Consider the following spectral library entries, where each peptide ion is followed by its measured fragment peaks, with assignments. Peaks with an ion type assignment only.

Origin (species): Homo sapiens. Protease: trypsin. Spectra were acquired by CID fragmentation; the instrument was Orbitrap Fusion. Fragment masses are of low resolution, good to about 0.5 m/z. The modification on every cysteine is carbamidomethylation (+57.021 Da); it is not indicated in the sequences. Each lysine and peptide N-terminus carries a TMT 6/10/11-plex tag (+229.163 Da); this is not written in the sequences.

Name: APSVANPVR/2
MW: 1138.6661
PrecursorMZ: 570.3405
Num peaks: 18
175.12 72 y1+
273.13 337 a1+
301.20 565 b1+
354.23 175 y3-NH3+
371.18 86 y3+
556.28 77 y5+
561.24 199 p-H2O++
584.40 104 b4+
655.38 151 y6+ or b5+
742.44 26 y7+
769.46 342 b6+
770.43 168 b6+ M+1
839.52 999 y8+
840.46 378 y8+ M+1
866.55 39 b7+
937.56 40 a8+
965.55 192 b8+
966.58 112 b8+ M+1
Assignment confidence: firm

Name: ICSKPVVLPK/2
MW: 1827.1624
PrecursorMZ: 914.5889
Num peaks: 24
376.28 201 y1+
473.33 999 y2+
568.34 44 y3-H2O+
572.26 106 b3-H2O+
586.45 246 y3+
619.90 43 y7++
621.90 224 b7++
678.51 290 b8++
685.45 48 y4+
743.42 153 y9++
881.70 559 y6+
882.65 178 y6+ M+1
905.58 149 p-H2O++
919.71 49 a4+
929.58 58 b4-H2O+
947.57 391 b4+
948.59 66 b4+ M+1
1115.68 50 a6+
1143.74 159 b6+
1242.78 547 b7+
1355.87 983 b8+
1356.80 100 b8+ M+1
1452.85 50 b9+
1486.02 78 y9+
Assignment confidence: firm

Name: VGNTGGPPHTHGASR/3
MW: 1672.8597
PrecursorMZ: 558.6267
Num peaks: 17
383.22 52 y7++
390.23 80 y4+
480.47 240 y9++
508.94 83 y10++
524.00 190 b9++
527.32 507 y5+
528.43 94 y5+ M+1
552.79 999 p-H2O+++
574.29 50 b10++
628.38 220 y6+
658.47 57 b5+
715.43 312 b6+
716.33 148 b6+ M+1
765.47 77 y7+
766.35 44 y7+ M+1
862.42 127 y8+
863.46 64 y8+ M+1
Assignment confidence: firm